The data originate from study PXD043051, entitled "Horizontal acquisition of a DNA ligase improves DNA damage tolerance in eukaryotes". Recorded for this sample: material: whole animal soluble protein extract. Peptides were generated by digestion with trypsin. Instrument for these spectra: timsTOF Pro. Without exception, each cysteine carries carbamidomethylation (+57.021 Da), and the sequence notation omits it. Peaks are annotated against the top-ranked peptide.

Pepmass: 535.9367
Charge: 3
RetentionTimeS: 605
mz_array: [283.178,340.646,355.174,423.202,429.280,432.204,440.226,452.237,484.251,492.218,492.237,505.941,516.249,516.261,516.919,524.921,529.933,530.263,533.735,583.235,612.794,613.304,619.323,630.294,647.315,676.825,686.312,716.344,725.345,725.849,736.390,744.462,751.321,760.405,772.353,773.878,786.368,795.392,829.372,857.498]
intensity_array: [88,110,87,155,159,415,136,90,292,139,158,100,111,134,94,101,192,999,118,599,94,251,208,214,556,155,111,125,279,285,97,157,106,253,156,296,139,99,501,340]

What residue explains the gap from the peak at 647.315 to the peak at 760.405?
Between the peaks lies a gap of 113.090, matching leucine or isoleucine (L/I), for which the residue mass is 113.084.

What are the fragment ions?
432.204 [y3], 484.251 [b4], 529.933 [p-H2O³⁺], 530.263 [p-NH3³⁺], 619.323 [a5], 630.294 [b5-NH3], 647.315 [b5], 676.825 [y11²⁺], 716.344 [b12²⁺], 725.345 [y12²⁺], 725.849 [y12²⁺ 13C], 760.405 [b6], 772.353 [y6-NH3], 829.372 [y7-NH3]

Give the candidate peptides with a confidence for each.
RPETYIGSNRPCR
Estimated probability: 99%

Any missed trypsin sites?
None.